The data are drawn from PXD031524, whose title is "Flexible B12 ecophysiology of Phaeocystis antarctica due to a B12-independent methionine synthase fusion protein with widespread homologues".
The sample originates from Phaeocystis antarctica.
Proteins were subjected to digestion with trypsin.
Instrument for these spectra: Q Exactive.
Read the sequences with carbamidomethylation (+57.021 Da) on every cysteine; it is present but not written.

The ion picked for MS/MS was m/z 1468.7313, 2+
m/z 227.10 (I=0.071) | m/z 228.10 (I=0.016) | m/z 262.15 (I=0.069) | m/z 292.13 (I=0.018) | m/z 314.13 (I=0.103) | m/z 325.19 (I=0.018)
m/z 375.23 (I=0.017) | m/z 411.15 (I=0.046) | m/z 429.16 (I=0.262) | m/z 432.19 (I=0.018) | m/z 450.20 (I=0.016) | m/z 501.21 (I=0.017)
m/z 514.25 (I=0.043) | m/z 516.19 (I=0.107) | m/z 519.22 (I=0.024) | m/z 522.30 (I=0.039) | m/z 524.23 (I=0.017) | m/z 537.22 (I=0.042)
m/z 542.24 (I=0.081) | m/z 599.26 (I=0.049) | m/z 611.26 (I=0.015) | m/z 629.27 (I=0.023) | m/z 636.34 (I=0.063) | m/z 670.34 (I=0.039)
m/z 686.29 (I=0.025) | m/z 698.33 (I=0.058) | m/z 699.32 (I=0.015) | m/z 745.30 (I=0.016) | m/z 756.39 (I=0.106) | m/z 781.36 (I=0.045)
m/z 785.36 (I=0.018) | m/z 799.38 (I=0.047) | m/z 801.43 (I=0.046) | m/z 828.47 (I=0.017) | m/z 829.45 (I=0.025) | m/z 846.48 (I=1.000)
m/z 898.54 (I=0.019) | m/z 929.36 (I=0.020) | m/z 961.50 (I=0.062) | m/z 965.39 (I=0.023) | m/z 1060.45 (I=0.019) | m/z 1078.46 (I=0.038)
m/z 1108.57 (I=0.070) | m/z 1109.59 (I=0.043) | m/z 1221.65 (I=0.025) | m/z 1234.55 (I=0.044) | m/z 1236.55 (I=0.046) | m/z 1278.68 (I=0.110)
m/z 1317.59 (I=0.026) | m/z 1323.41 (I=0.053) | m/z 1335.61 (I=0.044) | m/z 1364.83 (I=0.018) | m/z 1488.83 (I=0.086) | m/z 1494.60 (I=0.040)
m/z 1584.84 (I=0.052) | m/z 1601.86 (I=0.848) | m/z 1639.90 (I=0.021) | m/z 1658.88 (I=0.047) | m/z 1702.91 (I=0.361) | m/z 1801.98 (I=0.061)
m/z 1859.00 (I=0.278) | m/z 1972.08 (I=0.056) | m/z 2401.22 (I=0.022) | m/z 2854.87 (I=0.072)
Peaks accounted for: y7+ 846.48, y14+ 1601.86, y15+ 1702.91, y17+ 1859.00, int. PESD 429.16, y11+ 1278.68, int. SPE 314.13, y13+ 1488.83, int. PE 227.10, y9+ 1108.57, y2+ 262.15, y5+ 636.34, y8+ 961.50, y16+ 1801.98, y18+ 1972.08, y14-NH3+ 1584.84, int. PESDIG 599.26, y14++ 801.43, b14+ 1335.61, b13+ 1234.55, b6+ 537.22, y4+ 522.30, b11+ 1078.46, b14-H2O+ 1317.59, y10+ 1221.65, y7-NH3+ 829.45, b6-H2O+ 519.22, b10+ 965.39, b11-H2O+ 1060.45, int. PLN 325.19, int. GFS 292.13, b5-H2O+ 432.19, y3+ 375.23, y7-H2O+ 828.47, b3-H2O+ 228.10, b5+ 450.20
Hits:
* SSAGFSPESDIGVTP[Oxidation]PLGLFDPLNFLSR (prob. 80%)
* SSAGFSPESDIGVTPP[Oxidation]LGLFDPLNFLSR (prob. 5%)
The peaks do not settle the modification site.
Measured neutral mass: 2935.448 Da